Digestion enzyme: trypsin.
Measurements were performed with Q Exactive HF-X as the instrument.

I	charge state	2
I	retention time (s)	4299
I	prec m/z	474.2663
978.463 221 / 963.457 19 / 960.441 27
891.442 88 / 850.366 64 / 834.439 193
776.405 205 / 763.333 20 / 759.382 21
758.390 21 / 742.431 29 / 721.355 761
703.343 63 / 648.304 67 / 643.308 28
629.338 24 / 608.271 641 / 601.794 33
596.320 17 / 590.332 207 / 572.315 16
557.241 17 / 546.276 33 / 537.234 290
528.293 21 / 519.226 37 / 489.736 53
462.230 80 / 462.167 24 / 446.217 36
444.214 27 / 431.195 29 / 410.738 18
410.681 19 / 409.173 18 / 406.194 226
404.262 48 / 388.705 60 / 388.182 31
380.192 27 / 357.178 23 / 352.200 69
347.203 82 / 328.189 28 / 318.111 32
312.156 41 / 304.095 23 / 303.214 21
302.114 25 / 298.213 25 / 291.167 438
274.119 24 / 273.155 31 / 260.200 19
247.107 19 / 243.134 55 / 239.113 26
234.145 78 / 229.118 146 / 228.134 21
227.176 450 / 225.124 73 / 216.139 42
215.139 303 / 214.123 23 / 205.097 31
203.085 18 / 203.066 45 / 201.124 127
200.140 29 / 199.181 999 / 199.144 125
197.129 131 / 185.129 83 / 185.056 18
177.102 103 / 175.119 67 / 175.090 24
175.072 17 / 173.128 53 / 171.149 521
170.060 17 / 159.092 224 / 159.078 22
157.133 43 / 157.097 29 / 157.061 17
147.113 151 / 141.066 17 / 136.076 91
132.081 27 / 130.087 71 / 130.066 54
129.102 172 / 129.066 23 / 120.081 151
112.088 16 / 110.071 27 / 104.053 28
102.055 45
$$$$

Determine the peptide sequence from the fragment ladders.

Precursor at m/z 474.2663 and 2+, hence neutral mass 946.518 Da.

In the y series, reading runs from the C-terminus and begins at water plus a proton (19.018):
y1 147.113: +128.095 = K
y2 234.145: +87.032 = S
y3 291.167: +57.022 = G
y4 406.194: +115.027 = D
y5 537.234: +131.040 = M
y6 608.271: +71.037 = A
y7 721.355: +113.084 = L/I
y8 834.439: +113.084 = L/I
Spacing between the final y ion and MH+: 113.09 = L/I

Peptide match ILIAMDGSK; calc. mass 946.516 Da. Note that the steps do not separate L from I.

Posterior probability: 0.99
Assigned peaks: 104.053: imm. M, 129.102: y1-H2O, 130.087: y1-NH3, 147.113: y1, 157.133: IA-CO internal, 175.090: AM-CO internal, 185.129: IA internal, 199.181: a2, 203.085: AM internal, 227.176: b2, 234.145: y2, 273.155: y3-H2O, 291.167: y3, 298.213: LIA internal, 304.095: MDG internal, 318.111: AMD internal, 388.182: y4-H2O, 406.194: y4, 431.195: IAMD internal, 519.226: y5-H2O, 537.234: y5, 608.271: y6, 703.343: y7-H2O, 721.355: y7, 834.439: y8